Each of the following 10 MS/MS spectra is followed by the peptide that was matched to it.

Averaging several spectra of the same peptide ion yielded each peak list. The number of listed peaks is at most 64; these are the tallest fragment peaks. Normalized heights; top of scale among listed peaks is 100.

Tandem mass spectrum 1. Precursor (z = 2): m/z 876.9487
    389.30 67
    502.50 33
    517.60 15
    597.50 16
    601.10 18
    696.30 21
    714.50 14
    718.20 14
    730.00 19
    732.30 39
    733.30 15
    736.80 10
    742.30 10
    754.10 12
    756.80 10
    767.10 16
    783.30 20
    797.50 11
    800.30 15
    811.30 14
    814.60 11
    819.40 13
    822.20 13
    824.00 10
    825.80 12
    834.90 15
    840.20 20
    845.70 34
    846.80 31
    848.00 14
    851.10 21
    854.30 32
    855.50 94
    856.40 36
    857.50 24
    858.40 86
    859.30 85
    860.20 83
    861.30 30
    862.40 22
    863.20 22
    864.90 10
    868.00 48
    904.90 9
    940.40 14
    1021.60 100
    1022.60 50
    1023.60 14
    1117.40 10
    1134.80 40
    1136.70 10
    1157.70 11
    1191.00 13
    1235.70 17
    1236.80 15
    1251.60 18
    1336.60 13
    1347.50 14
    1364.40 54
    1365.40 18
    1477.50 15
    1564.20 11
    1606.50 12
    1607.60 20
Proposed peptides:
#1 SDVDTTLYEQVLLEK | 99%
Calculated mass: 1751.8829 Da
Ion assignments:
y3 389.30
y4 502.50
y7 858.40
y8 1021.60
y9 1134.80
y10 1235.70
y11 1336.60
b7 732.30
b11 1251.60
b7-H2O 714.50
precursor-H2O++ 868.00
b7 13C 733.30
y8 13C 1022.60
y10 13C 1236.80

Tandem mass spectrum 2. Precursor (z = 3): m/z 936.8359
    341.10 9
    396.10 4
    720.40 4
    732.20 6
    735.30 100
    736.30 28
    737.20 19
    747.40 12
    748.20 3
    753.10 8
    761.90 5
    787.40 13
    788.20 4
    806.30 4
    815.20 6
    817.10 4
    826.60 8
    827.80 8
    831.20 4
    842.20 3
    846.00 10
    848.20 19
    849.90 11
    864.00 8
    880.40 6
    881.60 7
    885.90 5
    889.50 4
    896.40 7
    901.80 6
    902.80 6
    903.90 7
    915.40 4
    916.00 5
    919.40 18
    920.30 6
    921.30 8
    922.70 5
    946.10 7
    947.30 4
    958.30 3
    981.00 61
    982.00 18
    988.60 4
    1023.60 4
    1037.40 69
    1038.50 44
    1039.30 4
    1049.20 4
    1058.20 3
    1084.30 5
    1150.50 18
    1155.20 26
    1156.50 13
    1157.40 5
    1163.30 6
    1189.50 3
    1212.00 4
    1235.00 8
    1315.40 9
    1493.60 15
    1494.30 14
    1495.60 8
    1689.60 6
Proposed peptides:
#1 Q(-17.03)PTLHGPTPATAPQLPVAEALPEPAPPK | 90%
Calculated mass: 2807.4858 Da
Ion assignments:
y3 341.10
y7 735.30
y8 848.20
y9 919.40
y13 1315.40
b8 815.20
b11 1084.30
b15 1493.60
b15++ 747.40
b17 1689.60
b20++ 981.00
b21++ 1037.40
b23++ 1150.50
b25++ 1235.00
y7 13C 736.30
y9 13C 920.30

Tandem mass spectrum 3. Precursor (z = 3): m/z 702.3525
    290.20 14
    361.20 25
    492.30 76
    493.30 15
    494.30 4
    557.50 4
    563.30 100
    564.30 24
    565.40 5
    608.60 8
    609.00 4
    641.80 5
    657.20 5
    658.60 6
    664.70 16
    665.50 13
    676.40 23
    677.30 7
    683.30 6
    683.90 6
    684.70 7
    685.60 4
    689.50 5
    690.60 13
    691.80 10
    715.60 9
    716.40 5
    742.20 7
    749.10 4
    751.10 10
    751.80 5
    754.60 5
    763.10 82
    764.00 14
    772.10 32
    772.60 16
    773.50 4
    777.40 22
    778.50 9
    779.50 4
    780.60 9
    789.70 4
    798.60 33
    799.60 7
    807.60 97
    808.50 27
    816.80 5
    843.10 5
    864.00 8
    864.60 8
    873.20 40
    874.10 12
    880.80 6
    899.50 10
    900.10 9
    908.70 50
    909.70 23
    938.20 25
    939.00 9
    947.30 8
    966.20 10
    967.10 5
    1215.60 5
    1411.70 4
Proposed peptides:
#1 VIDSLEDEKDALTLAMADR | 99%
Calculated mass: 2104.0358 Da
Ion assignments:
y2 290.20
y3 361.20
y4 492.30
y5 563.30
y6 676.40
y7 777.40
y14++ 789.70
b11 1215.60
b11++ 608.60
b12++ 664.70
b13++ 715.60
b14++ 772.10
b15++ 807.60
b16++ 873.20
b17++ 908.70
b18++ 966.20
y14-H2O++ 780.60
y17-H2O++ 938.20
b13-H2O 1411.70
b14-H2O++ 763.10
b15-H2O++ 798.60
b16-H2O++ 864.00
b17-H2O++ 899.50
y4 13C 493.30
y5 13C 564.30
y6 13C 677.30
y7 13C 778.50

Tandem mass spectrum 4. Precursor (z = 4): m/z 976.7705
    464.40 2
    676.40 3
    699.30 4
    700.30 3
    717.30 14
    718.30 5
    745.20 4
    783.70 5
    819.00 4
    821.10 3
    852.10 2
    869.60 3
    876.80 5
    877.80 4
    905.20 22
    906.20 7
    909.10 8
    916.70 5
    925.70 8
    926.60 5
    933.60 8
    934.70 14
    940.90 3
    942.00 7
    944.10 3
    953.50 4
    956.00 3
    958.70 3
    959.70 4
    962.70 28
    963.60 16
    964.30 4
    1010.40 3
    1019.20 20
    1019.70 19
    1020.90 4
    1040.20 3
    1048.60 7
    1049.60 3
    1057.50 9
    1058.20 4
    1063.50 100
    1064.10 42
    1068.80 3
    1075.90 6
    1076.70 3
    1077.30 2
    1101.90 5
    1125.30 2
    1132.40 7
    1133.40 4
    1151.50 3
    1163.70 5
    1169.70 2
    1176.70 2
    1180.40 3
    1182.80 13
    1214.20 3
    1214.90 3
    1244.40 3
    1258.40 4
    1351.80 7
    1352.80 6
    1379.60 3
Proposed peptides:
#1 SSGQGNADPRPLPLSYNLLDGDATLPAIVLLHGLFGSK | 90%
Calculated mass: 3903.0531 Da
Ion assignments:
y13 1351.80
y18++ 905.20
y19++ 962.70
y20++ 1019.20
y23++ 1214.20
y30+++ 1063.50
y34+++ 1182.80
b8 717.30
b18++ 934.70
b20++ 1048.60
y30-H2O+++ 1057.50
b8-H2O 699.30
b8 13C 718.30
y13 13C 1352.80

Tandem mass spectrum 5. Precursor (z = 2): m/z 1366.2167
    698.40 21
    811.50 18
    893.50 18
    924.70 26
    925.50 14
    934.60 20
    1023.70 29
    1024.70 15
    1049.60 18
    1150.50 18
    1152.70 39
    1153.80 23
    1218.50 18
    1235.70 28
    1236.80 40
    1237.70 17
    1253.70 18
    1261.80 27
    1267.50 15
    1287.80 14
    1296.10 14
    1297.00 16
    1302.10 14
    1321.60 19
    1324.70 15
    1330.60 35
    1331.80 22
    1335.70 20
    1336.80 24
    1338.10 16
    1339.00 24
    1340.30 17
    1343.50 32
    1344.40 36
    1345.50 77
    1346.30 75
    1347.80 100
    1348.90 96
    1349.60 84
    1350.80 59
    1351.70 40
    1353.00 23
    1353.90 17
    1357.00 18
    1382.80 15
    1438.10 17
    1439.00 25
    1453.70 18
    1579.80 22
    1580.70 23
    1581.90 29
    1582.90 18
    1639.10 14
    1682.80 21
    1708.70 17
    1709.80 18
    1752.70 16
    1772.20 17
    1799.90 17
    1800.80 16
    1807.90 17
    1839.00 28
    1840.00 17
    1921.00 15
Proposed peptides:
#1 RAELVEIIVETEAQTGVSGFNVAGGGK | 99%
Calculated mass: 2730.4188 Da
Ion assignments:
y10 893.50
y12 1049.60
y13 1150.50
y15 1349.60
y17 1579.80
y18 1708.70
y19 1807.90
y20 1921.00
b6 698.40
b7 811.50
b8 924.70
b9 1023.70
b10 1152.70
b11 1253.70
b12 1382.80
b13 1453.70
b14 1581.90
b15 1682.80
b17 1839.00
b11-H2O 1235.70
b9 13C 1024.70
b10 13C 1153.80
y17 13C 1580.70
b14 13C 1582.90
y18 13C 1709.80
b17 13C 1840.00

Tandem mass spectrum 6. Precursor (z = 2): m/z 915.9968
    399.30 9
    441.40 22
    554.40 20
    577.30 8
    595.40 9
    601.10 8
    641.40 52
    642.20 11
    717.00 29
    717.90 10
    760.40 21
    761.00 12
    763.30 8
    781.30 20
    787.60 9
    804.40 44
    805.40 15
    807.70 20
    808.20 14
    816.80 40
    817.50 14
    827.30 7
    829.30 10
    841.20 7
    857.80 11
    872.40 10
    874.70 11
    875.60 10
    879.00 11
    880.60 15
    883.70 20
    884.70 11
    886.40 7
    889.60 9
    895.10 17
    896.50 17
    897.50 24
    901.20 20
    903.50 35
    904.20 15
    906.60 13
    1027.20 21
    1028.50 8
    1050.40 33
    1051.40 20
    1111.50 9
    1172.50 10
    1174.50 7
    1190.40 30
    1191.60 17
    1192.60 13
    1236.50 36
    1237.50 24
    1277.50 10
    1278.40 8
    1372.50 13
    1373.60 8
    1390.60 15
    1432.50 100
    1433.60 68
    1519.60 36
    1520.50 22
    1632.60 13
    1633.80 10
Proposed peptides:
#1 VVLSPVWFVYSLFM(+15.99)K | 99%
Calculated mass: 1829.9790 Da
Ion assignments:
y4 554.40
y5 641.40
y6 804.40
y7 903.50
y8 1050.40
y9 1236.50
y11 1432.50
y11++ 717.00
y12 1519.60
y12++ 760.40
y13 1632.60
y13++ 816.80
b4 399.30
b6 595.40
b7 781.30
b10 1190.40
b11 1277.50
b12 1390.60
y7-NH3 886.40
b6-H2O 577.30
b7-H2O 763.30
b10-H2O 1172.50
y6 13C 805.40
y8 13C 1051.40
b10 13C 1191.60
y9 13C 1237.50
b11 13C 1278.40
y11 13C 1433.60
y12 13C 1520.50

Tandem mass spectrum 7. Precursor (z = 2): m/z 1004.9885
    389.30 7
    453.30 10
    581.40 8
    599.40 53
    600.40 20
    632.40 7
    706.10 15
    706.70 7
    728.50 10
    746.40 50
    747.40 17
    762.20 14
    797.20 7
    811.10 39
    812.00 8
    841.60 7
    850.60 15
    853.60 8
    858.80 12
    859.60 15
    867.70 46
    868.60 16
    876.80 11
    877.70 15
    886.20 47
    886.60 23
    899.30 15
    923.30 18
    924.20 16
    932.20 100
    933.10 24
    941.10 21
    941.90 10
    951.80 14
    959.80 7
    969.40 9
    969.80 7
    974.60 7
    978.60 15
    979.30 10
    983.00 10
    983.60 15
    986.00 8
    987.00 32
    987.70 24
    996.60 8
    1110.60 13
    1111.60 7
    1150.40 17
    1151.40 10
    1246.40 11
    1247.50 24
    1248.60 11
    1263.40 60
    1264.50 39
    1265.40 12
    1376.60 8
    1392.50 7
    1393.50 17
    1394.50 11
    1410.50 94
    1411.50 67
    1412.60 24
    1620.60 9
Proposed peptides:
#1 THAC(+57.02)YEHNHIFPLLEK | 99%
Calculated mass: 2007.9625 Da
Ion assignments:
y3 389.30
y5 599.40
y6 746.40
y7 859.60
y9 1110.60
y10 1247.50
y11 1376.60
y13++ 850.60
y14++ 886.20
b6 762.20
b7 899.30
b9 1150.40
b10 1263.40
b10++ 632.40
b11 1410.50
b13 1620.60
b13++ 811.10
b14++ 867.70
b15++ 932.20
y5-H2O 581.40
y8-H2O 978.60
b10-NH3 1246.40
b11-H2O 1392.50
b11-NH3 1393.50
y5 13C 600.40
y6 13C 747.40
y9 13C 1111.60
b9 13C 1151.40
y10 13C 1248.60
b10 13C 1264.50
b11-NH3 13C 1394.50
b11 13C 1411.50

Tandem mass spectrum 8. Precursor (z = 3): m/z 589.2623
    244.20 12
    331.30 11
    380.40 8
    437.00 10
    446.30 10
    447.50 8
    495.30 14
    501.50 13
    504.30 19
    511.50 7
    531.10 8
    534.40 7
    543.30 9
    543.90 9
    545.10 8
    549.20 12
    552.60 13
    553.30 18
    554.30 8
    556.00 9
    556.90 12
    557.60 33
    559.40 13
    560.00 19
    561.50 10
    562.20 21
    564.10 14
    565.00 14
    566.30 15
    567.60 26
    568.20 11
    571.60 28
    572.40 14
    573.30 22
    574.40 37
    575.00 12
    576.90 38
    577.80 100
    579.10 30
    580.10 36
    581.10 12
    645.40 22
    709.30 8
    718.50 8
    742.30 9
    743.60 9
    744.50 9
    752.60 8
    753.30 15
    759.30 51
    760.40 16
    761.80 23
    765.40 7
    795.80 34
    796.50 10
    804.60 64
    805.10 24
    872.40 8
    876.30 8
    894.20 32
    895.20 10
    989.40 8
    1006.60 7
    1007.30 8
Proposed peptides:
#1 SASSDTSEELNAQDSPK | 99%
Calculated mass: 1764.7650 Da
Ion assignments:
y2 244.20
y3 331.30
y4 446.30
y5 574.40
y6 645.40
y7 759.30
y7++ 380.40
y8 872.40
y8++ 437.00
y9++ 501.50
y15++ 804.60
b6 549.20
b8 765.40
b9 894.20
b10 1007.30
b10++ 504.30
b11++ 561.50
b14++ 718.50
b15++ 761.80
y7-NH3 742.30
b9-H2O 876.30
b10-H2O 989.40
b14-H2O++ 709.30
y7 13C 760.40
b9 13C 895.20

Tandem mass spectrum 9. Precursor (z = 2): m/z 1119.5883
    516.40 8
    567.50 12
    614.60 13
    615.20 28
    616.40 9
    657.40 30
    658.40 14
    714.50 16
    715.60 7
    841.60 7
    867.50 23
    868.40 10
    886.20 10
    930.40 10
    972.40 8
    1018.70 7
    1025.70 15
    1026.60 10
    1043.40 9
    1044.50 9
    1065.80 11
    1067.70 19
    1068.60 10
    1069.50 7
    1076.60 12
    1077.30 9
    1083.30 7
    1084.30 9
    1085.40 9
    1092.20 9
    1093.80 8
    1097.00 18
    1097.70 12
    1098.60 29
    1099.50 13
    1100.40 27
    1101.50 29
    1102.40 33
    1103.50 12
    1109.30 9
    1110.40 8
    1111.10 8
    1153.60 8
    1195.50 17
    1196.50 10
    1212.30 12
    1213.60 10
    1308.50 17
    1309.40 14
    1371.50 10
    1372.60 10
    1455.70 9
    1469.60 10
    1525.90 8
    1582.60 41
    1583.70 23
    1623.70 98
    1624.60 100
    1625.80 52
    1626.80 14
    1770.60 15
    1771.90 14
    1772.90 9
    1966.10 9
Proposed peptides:
#1 VPAEAFPAFLQTVSLEDYLK | 90%
Calculated mass: 2237.1620 Da
Ion assignments:
y7 867.50
y9 1067.70
y10 1195.50
y11 1308.50
y12 1455.70
y14 1623.70
y15 1770.60
y15++ 886.20
b6 615.20
b9 930.40
b10 1043.40
b13 1371.50
b11-H2O 1153.60
y7 13C 868.40
y9 13C 1068.60
y10 13C 1196.50
y11 13C 1309.40
b13 13C 1372.60
y14 13C 1624.60

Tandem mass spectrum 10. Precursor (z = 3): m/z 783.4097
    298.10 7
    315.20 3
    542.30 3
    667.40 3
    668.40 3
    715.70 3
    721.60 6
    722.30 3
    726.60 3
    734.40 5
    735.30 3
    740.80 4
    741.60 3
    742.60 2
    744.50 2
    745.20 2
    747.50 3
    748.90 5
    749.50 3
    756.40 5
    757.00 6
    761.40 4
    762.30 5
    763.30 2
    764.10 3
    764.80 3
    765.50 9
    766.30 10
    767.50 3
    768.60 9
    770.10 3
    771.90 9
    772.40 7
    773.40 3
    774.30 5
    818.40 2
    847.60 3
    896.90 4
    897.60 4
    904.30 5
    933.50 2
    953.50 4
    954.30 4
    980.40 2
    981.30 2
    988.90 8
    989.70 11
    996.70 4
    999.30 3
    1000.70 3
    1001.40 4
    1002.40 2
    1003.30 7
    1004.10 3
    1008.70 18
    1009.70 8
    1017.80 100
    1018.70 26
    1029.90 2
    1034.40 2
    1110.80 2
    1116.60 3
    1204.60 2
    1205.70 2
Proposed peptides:
#1 WKGPSFDVQVGLHELLGHGSGK | 99%
Calculated mass: 2347.2073 Da
Ion assignments:
y6 542.30
y8 768.60
y10 1034.40
y12 1204.60
y15++ 766.30
y20++ 1017.80
b2 315.20
b7 818.40
b13++ 726.60
b15++ 847.60
y20-H2O++ 1008.70
y12 13C 1205.70

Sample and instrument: The sample was obtained from Rattus norvegicus. Fragmentation by CID. Fragments were measured at unit resolution, so match them within 0.5 m/z.